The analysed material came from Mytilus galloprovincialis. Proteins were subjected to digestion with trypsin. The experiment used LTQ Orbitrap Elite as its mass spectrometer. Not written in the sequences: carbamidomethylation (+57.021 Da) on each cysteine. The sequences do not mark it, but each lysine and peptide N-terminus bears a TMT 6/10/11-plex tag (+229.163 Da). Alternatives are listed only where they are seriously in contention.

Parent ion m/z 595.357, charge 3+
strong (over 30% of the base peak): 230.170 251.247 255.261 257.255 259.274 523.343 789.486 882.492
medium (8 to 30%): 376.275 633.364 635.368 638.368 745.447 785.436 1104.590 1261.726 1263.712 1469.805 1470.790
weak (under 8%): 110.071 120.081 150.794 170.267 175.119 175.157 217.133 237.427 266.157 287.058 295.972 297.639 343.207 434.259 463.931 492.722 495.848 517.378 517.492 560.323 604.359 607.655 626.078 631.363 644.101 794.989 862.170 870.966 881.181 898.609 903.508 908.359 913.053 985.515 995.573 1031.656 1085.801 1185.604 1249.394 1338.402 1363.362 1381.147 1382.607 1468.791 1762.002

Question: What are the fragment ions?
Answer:
882.49: y5
230.17: cleaved tag
523.34: y2
789.49: b3
638.37: y3
785.44: y4
1261.73: b7
376.28: y1
995.57: y6
631.36: b7(2+)
120.08: immonium F

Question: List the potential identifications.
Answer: SKDIPFDFK (confident, 99%)

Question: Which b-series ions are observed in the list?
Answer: b3 and b7.